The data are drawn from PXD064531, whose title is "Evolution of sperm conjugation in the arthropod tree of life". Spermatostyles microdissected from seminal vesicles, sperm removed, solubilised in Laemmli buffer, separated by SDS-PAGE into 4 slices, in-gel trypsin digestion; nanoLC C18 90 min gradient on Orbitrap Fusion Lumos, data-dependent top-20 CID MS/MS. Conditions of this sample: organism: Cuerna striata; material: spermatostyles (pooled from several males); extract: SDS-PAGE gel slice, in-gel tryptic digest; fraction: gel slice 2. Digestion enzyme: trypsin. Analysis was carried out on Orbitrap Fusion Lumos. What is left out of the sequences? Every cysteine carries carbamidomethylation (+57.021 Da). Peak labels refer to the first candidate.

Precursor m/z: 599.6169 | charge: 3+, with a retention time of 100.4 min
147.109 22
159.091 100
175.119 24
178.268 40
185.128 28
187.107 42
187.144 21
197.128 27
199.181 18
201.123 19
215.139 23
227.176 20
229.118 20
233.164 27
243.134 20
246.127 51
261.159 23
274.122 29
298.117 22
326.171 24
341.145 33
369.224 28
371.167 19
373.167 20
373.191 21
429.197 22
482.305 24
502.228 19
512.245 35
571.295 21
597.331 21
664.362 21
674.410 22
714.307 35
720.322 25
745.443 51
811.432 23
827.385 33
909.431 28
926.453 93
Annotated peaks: 187.107 a2 | 512.245 y8-H2O^2 | 664.362 y5 | 811.432 y6 | 909.431 y7-NH3 | 926.453 y7
Ranked matches:
#1 DVLENAGGDDFEQFLK (60%)
#2 anything else (40%)
Measured neutral mass: 1795.829 Da